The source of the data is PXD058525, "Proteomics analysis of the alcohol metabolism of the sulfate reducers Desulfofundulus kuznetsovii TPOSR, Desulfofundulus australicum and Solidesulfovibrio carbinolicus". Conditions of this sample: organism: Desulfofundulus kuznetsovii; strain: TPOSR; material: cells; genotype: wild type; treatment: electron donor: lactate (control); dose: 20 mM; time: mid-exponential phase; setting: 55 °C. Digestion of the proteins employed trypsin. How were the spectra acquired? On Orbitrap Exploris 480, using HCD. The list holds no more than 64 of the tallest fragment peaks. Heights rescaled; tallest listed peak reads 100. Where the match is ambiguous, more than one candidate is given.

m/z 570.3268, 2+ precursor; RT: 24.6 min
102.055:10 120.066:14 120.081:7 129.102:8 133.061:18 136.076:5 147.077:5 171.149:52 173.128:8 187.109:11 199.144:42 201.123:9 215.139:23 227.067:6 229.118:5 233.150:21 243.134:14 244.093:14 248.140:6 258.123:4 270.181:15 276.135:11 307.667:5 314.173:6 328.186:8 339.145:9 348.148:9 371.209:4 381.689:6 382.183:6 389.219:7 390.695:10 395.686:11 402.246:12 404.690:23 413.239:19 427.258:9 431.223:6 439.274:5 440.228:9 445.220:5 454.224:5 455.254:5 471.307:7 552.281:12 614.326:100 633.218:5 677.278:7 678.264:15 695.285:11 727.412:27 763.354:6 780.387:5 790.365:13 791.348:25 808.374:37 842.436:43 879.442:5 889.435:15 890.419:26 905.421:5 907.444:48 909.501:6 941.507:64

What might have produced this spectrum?
VVVDIPDVAGR (prob. 99%)

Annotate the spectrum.
a_2 = 171.149, b_2 = 199.144, y_6^2+ = 307.667, internal-VVD = 314.173, internal-VDI = 328.186, y_4 = 402.246, b_4 = 413.239, internal-VVDI = 427.258, y_6 = 614.326, y_7 = 727.412, y_8 = 842.436, y_9 = 941.507